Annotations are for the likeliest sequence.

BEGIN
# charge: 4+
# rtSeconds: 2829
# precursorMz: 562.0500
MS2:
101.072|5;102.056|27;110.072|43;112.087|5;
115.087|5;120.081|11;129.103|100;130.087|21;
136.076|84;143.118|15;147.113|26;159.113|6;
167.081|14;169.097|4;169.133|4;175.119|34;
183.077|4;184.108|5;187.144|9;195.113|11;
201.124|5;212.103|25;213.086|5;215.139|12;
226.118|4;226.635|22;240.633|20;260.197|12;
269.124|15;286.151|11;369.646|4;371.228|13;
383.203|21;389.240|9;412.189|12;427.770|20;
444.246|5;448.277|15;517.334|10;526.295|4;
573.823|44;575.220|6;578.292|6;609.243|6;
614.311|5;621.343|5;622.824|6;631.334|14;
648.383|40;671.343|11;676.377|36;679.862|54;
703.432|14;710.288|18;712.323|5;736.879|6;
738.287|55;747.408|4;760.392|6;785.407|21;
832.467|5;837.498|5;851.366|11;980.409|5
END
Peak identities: y1 = 175.119, y7++ = 427.770, y9++ = 573.823, y10++ = 631.334, y11++ = 679.862, y12++ = 736.879, y13++ = 785.407, b2 = 286.151, b3 = 383.203, b4++ = 240.633, b6 = 676.377, b8++ = 444.246, y7-NH3 = 837.498, y10-NH3++ = 622.824, y11-NH3++ = 671.343, b2-NH3 = 269.124, a1 = 102.056, a6 = 648.383, int. PN-CO = 184.108, int. PP = 195.113, int. PN = 212.103, int. PD = 213.086, imm Q = 101.072, imm R-NH3 = 112.087, imm Y = 136.076
Candidate sequences:
1. ERPPPVPNPDYEPIRKGQR: 0.99
Formula: C99H157N31O29
Error: -2.4 ppm
Explained intensity: 50%
Protein match: T-cell surface glycoprotein CD3 epsilon chain (CD3E, P07766)
Protein positions: 178-196
Observed mass: 2244.171 Da

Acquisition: organism=Homo sapiens. The sample: material: peripheral blood mononuclear cells; treatment: untreated control; extract: cytoplasmic proteins; method: LC-MS/MS, Q Exactive. Digestion protease: trypsin. Fragmented by HCD.